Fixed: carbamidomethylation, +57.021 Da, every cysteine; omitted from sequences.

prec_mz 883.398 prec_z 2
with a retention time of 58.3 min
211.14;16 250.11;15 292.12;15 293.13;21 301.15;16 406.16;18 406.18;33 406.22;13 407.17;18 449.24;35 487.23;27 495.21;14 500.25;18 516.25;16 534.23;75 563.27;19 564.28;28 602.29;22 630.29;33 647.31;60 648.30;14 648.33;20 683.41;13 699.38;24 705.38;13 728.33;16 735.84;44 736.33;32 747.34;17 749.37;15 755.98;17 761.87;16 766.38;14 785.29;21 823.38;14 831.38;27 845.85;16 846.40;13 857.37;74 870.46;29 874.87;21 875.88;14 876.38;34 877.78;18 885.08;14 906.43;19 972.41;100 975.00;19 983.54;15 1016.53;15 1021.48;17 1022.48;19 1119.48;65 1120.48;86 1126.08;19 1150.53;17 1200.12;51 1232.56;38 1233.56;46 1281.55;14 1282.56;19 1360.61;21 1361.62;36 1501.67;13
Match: NYQQLFDYMNSQSK
Probability: 99%
Other possibilities: n/a
PTMs: none; Molecular formula: C77H112N20O26S; Monoisotopic mass: 1764.7777 Da; Intensity explained: 46%; Bonds covered: 7 of 13; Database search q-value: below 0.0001; Protein match: Alpha-mannosidase 2 (MAN2A1, Q16706); Location: 441-454; Species: Homo sapiens; Precursor neutral mass: 1764.781 Da; Order taken from the database: N1-Q3, Y8-M9, S11-K14
Labelled peaks: {"y4": 449.24, "y5": 563.27, "y7": 857.37, "y8": 972.41, "y9": 1119.48, "y10": 1232.56, "y11": 1360.61, "b3": 406.18, "b4": 534.23, "b5": 647.31, "y12-18^2": 735.84, "y12-17^2": 736.33, "b5-17": 630.29, "p-17^2": 874.87, "y9 iso1": 1120.48, "y10 iso1": 1233.56}

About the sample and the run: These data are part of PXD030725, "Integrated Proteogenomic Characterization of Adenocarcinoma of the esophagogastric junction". Organism of origin: Homo sapiens. Proteomic and phosphoproteomic profiling of esophagogastric junction adenocarcinoma tumors and paired normal adjacent tissues from patients. The design supports tumor versus normal adjacent tissue comparisons and comparison of proteomic subtypes among tumors. Sample details: material: esophagogastric junction tissue. Enzymatic digestion was performed using trypsin. Note that the instrument was autoflex.